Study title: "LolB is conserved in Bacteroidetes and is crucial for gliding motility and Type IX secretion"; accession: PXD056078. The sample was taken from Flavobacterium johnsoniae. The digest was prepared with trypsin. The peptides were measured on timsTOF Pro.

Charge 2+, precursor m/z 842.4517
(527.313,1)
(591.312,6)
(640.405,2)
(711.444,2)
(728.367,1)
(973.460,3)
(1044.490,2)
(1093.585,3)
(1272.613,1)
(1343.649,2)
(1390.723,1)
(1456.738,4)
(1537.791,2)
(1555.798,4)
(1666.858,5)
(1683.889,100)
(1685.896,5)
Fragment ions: 591.312 y5; 728.367 y6; 973.460 y8; 1044.490 y9; 1272.613 y11; 1343.649 y12; 1456.738 y13; 1555.798 y14; 527.313 b5; 640.405 b6; 711.444 b7; 1093.585 b10; 1390.723 b13; 1537.791 b14; 1683.889 p
Call: KVLADLAMNHPEAFK
Match probability: 99%
Precursor mass error: +4.4 ppm; Intensity explained: 93%; Protein: Large ribosomal subunit protein bL20 (rplT, A5FP04); Precursor neutral mass: 1682.889 Da